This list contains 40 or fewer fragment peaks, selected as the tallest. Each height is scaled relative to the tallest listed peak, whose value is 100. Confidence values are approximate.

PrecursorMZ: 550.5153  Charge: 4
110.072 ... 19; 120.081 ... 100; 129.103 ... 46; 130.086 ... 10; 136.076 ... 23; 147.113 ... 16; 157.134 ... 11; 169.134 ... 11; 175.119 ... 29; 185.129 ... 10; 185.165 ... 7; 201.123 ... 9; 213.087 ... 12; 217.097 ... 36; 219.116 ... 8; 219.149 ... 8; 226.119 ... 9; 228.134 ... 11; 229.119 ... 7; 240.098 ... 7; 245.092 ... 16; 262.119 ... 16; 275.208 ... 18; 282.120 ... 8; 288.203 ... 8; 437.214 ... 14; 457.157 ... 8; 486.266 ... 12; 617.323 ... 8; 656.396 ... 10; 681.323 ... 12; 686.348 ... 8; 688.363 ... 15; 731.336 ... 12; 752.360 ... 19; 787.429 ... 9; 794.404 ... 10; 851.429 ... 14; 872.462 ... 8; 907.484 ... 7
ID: FNPDEDKQNLFVAGM(ox)SDKK
Probability: 0.90
Molecular formula: C95H147N25O33S; Calculated mass: 2198.0314 Da; Precursor mass error: +0.3 ppm; Bonds covered: 6 of 18; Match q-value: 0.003; Protein: Pre-mRNA-processing factor 17 (CDC40, O60508)
Marked peaks: 120.081 = Imm-F, 129.103 = y1-H2O, 752.360 = y7, 275.208 = y2, 262.119 = b2, 147.113 = y1, 245.092 = b2-NH3, 688.363 = y7-CH4SO, 851.429 = y8, 681.323 = y6, 228.134 = internal VAG, 130.086 = y1-NH3, 787.429 = y8-CH4SO, 457.157 = internal PDED, 617.323 = y6-CH4SO

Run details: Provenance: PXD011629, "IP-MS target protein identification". Recorded for this sample: material: SDS-PAGE gel band of immunoprecipitate; treatment: immunoprecipitation with monoclonal antibody; extract: antibody pull-down, in-gel digest. The protein sample was treated with trypsin for digestion. The method of fragmentation was HCD.